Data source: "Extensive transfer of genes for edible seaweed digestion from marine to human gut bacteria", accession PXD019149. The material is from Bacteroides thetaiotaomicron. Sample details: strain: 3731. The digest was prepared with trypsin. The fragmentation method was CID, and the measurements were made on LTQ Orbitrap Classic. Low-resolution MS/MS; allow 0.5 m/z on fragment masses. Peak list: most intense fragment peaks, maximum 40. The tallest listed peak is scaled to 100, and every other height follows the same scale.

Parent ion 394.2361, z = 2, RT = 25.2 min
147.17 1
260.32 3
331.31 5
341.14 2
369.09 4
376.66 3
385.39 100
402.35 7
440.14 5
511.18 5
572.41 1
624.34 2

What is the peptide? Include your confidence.
QSGLAALK, 99%

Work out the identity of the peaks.
385.39 [precursor-H2O^2+], 402.35 [y4], 440.14 [b5-NH3], 511.18 [b6-NH3], 331.31 [y3], 369.09 [b4-NH3], 260.32 [y2], 624.34 [b7-NH3], 572.41 [y6], 147.17 [y1]

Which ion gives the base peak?
The peak at m/z 385.39 is precursor-H2O^2+: the whole peptide after loss of water.

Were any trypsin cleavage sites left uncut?
Count: 0.

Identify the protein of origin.
Small ribosomal subunit protein bS16 (rpsP, Q9RQ15), residues 111 to 118.

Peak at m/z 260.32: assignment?
The ion y2 gives the peak at m/z 260.32; it corresponds to the last 2 residues (LK), charge 1+.